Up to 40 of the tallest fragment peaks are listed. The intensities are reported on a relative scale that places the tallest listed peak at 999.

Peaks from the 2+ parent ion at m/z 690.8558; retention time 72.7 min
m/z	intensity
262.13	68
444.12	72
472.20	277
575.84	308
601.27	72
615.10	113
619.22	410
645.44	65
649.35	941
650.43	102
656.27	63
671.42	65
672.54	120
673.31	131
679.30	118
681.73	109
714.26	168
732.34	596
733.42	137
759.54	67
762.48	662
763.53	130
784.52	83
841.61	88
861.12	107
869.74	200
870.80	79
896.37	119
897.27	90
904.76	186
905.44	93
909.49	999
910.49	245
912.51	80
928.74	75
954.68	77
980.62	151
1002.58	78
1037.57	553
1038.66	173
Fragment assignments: {"y5": 649.35, "y6 +L": 762.48, "y7 +F": 909.49, "y8 +A": 980.62, "y9 +G": 1037.57, "y10^2 +I": 575.84, "b5": 472.20, "b6 +F": 619.22, "b7 +L": 732.34, "b6-H2O": 601.27, "b7-H2O": 714.26, "a5": 444.12, "parent-H2O^2": 681.73, "y5 iso1": 650.43, "b7 iso1": 733.42, "y6 iso1": 763.53, "y7 iso1": 910.49, "y9 iso1": 1038.66}
Suggested sequence: DDIGAFLPEYLK [confident]
Mods: none | Chemical formula: C65H97N13O20 | Calculated monoisotopic mass: 1379.6973 Da | Mass error: -0.2 ppm | Intensity explained: 74% | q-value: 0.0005 | Measured neutral mass: 1379.697 Da | Residues whose order the peaks leave open: P8-K12

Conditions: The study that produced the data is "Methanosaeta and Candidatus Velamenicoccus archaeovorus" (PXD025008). Experimental condition: run type: fraction series; organism: Methanosaeta and Candidatus Velamenicoccus archaeovorus (enrichment culture); material: cells; medium: methanogenic medium with limonene as carbon source; fraction: gel slice 01. The protease here was trypsin. Note that the data were acquired on LTQ Orbitrap Velos with CID fragmentation. Expect fragment mass errors of up to 0.5 m/z.